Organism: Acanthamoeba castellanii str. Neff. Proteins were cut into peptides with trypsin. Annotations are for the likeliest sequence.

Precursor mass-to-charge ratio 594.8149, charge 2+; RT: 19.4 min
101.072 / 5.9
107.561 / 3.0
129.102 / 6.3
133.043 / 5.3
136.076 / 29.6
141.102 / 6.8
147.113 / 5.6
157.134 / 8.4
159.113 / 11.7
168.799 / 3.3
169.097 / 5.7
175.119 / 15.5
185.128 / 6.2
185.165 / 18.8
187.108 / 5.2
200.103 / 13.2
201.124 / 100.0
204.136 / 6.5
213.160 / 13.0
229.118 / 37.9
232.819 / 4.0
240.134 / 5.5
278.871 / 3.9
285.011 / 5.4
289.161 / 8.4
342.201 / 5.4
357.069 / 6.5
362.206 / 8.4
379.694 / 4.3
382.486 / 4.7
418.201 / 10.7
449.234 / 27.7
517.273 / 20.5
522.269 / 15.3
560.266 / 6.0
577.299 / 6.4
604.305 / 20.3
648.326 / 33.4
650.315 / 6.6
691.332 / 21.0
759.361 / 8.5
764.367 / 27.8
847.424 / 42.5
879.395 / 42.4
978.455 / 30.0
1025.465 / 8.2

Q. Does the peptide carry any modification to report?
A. No, none to report.

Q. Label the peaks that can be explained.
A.
y1 +K 147.113
y2 +G 204.136
y4 +GT 362.206
y5 +S 449.234
y6 +Q 577.299
y7 +A 648.326
y9 +AQ 847.424
b2 +DI 229.118
b3 +I 342.201
y1-H2O 129.102
y2-NH3 187.108
y6-NH3 560.266
y8-NH3 759.361
y8-H2O^2 379.694
a2 201.124
IA-CO internal 157.134
IA internal 185.128
AQ internal 200.103
immonium Q 101.072

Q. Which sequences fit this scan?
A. DIIAQAQSGTGK
Match confidence: firm
Next best: nothing close

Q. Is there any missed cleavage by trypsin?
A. There are none.